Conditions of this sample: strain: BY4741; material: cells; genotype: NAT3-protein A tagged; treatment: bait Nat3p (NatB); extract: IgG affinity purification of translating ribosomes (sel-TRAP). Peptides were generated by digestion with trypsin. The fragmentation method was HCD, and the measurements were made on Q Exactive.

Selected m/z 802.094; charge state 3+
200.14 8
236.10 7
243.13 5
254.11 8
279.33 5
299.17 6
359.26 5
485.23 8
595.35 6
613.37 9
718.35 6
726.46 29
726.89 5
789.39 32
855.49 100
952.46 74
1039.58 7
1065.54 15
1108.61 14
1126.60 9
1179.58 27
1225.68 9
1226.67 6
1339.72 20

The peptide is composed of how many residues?
Residue count: 21.

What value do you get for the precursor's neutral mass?
2403.260 Da; that is (m/z − 1.00728) times 3.

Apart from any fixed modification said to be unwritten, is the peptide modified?
No reportable modification.

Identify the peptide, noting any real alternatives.
  RIELTIEPSSVNIYADEDLVK: 99%

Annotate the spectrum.
359.26: y3 | 718.35: y6 | 789.39: y7 | 952.46: y8 | 1065.54: y9 | 1179.58: y10 | 613.37: b5 | 726.46: b6 | 855.49: b7 | 1039.58: b9 | 1126.60: b10 | 1225.68: b11 | 1339.72: b12 | 726.89: b13 2+ | 595.35: b5-H2O | 1108.61: b10-H2O | 243.13: int. IE | 485.23: int. PSSVN

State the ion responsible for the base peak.
At m/z 855.49: b7, corresponding to the first 7 residues (RIELTIE), charge 1+.

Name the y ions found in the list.
y3, y6, y7, y8, y9 and y10.